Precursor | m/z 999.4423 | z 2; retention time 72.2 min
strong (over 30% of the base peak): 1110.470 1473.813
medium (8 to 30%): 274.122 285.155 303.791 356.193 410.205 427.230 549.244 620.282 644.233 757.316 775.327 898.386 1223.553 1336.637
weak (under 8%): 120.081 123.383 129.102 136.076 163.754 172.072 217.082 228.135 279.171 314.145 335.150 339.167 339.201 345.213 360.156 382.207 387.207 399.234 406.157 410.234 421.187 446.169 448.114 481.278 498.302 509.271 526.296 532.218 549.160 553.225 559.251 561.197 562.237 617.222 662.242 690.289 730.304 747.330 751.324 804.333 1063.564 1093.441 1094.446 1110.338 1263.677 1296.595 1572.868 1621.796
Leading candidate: TN(deam)GDC(cam)LLLPDFMAQNC(cam)K
Probability correct: 98%
Could also be: n/a
Modified residues: deamidation on N2, carbamidomethylation on C5 and carbamidomethylation on C16
Precursor mass error: +0.4 ppm
Explained intensity: 54%
Bonds covered: 10 of 16
Measured neutral mass: 1996.870 Da
Stretches of unproven order: T1-N2, G3-C5, P9-D10, N15-K17
Fragment annotation: 1110.47: y9, 1223.55: y10, 757.32: b7-H2O, 620.28: y5, 1336.64: y11, 644.23: b6-H2O, 898.39: y7, 274.12: internal C(cam)L, 549.24: y4, 775.33: b7, 662.24: b6, 747.33: a7, 532.22: y4-NH3, 387.21: internal C(cam)LL, 129.10: y1-H2O, 1094.45: y9-NH3 isotope, 421.19: y3, 1093.44: y9-NH3, 217.08: b2, 751.32: y6, 360.16: internal PDF, 562.24: internal PDFMA, 549.16: b5, 120.08: imm(F), 448.11: internal N(deam)GDC(cam), 690.29: internal PDFMAQ, 446.17: internal GDC(cam)L, 314.15: internal AQN

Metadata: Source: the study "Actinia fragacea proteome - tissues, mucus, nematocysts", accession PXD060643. Organism(s): Actinia fragacea. Conditions of this sample: extract: SDT buffer protein extract, trypsin digest. Protein digestion was performed with trypsin. Spectra from Q Exactive HF, fragmentation method HCD.